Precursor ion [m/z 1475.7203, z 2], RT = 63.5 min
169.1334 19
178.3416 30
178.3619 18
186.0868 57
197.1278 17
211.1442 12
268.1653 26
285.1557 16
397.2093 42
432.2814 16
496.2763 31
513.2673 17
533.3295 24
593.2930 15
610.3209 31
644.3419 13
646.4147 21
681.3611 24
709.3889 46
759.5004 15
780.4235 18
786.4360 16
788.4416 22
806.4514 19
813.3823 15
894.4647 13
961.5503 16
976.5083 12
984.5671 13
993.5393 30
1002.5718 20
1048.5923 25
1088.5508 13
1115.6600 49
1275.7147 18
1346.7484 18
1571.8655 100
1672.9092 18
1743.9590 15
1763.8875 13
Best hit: GVAPTEFEEQVTQALFDLENTNQELK
Conf.: 0.60
Assigned peaks: 813.38 [b8-H2O], 1763.89 [y15], 1088.55 [y9]

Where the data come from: organism=Arabidopsis thaliana. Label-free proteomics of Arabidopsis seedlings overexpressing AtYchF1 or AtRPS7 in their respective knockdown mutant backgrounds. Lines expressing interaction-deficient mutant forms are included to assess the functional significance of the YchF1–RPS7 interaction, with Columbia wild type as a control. Conditions of this sample: material: whole seedlings; time: 11 days old. Cleavage enzyme: trypsin. Measured on Orbitrap Fusion Lumos (HCD).